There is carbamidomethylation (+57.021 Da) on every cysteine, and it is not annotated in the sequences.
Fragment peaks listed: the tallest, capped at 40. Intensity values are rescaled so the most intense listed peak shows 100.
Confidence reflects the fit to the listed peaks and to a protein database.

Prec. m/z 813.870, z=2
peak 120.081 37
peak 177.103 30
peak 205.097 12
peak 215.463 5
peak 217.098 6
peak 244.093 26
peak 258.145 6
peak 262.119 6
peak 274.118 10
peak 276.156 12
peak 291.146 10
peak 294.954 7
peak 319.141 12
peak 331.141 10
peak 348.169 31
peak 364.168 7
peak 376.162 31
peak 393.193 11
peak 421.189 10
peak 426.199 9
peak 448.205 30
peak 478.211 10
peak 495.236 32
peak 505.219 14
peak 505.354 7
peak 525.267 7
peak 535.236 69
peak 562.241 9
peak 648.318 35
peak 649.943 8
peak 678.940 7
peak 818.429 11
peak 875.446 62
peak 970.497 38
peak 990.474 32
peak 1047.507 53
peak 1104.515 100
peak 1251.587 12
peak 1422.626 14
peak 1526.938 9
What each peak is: {"y2+": 276.16, "y4+": 448.21, "y5+": 535.24, "y6+": 648.32, "y8+": 818.43, "y9+": 875.45, "y10+": 990.47, "y11+": 1047.51, "y12+": 1104.52, "y13+": 1251.59, "b2+": 205.10, "b3+": 262.12, "b4+": 319.14, "b5+": 376.16, "y2-H2O+": 258.15, "b6-H2O+": 505.22, "b7-H2O+": 562.24, "a2+": 177.10, "a4+": 291.15, "a5+": 348.17, "imm. F": 120.08}
Proposed peptide: GFGGGFGGDGGLLSGN(deam)EK 0.99
Modified residues: deamidation on N16
Monoisotopic mass: 1625.7322 Da
Bond coverage: 13 of 17
Source protein: Keratin, type I cytoskeletal 10 (KRT10, P13645)
Location: 130-147
Organism: Homo sapiens

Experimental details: Sample organism: Homo sapiens. MS/MS fragmentation: HCD.